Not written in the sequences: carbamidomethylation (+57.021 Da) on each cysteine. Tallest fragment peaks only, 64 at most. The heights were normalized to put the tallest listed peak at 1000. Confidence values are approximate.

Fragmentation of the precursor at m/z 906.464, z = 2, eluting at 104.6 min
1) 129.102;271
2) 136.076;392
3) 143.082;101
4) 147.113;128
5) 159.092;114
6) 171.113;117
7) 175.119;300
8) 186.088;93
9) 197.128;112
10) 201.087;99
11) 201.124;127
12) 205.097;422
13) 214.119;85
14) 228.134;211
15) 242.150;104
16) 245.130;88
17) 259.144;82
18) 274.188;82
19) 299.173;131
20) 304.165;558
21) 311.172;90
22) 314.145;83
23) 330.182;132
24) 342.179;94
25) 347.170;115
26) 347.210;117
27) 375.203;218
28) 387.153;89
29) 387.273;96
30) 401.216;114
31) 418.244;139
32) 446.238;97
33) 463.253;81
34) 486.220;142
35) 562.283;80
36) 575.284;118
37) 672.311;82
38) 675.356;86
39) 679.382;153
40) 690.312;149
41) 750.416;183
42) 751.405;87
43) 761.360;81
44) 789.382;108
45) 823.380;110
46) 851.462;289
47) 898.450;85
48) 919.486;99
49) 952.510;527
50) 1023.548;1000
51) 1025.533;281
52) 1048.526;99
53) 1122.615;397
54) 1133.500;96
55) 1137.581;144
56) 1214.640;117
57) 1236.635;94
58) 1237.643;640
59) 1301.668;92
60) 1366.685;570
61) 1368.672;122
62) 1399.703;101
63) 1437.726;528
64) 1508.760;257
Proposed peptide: FGVAAEDVATTAYEIVR (secure)
Monoisotopic mass: 1810.9101 Da
Backbone bonds with an ion: 14 of 16
Ions assigned: 136.076 (imm(Y)) | 143.082 (internal AA) | 171.113 (internal VA) | 175.119 (y1) | 201.087 (internal AE) | 205.097 (b2) | 228.134 (internal GVA) | 242.150 (internal VAA) | 274.188 (y2) | 299.173 (internal GVAA) | 304.165 (b3) | 347.210 (a4) | 375.203 (b4) | 387.153 (internal AAED) | 387.273 (y3) | 418.244 (a5) | 446.238 (b5) | 575.284 (b6) | 679.382 (y5) | 690.312 (b7) | 750.416 (y6) | 789.382 (b8) | 851.462 (y7) | 952.510 (y8) | 1023.548 (y9) | 1122.615 (y10) | 1237.643 (y11) | 1366.685 (y12) | 1437.726 (y13) | 1508.760 (y14)

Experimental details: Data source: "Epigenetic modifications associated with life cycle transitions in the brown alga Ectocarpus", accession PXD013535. Taxonomy: Ectocarpus siliculosus. Sample conditions: strain: Ec32; material: histones from isolated nuclei; extract: acid-extracted histones, SDS-PAGE gel band, protease digest. Digestion of the proteins employed trypsin. Measured on Q Exactive HF-X (HCD).